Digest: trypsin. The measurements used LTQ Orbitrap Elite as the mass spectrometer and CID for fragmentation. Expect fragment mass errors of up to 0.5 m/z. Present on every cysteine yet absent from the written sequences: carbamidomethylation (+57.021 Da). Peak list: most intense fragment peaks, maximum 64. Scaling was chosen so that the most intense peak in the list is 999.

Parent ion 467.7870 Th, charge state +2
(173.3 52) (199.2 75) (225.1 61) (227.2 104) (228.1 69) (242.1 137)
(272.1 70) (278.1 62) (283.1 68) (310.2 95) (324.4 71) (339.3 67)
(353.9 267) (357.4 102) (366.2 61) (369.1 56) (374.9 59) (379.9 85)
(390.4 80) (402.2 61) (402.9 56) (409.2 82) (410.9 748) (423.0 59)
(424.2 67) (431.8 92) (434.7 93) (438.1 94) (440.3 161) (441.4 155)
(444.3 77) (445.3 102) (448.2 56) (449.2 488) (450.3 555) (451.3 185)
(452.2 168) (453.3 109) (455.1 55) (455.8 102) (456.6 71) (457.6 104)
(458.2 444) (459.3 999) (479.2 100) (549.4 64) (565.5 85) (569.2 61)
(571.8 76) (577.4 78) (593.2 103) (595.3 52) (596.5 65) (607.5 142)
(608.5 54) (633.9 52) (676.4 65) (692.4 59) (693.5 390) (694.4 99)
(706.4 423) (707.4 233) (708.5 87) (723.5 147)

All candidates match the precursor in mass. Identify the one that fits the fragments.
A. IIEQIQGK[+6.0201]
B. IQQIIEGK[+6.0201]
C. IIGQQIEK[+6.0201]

Answer: B, IQQIIEGK[+6.0201]. Matching b and y ions: 4 for A, 8 for B and 3 for C.

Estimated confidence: very high
Fragment assignments:
339.3  y3
565.5  y5
693.5  y6
242.1  b2
596.5  b5
676.4  y6-NH3
225.1  b2-NH3
694.4  y6 13C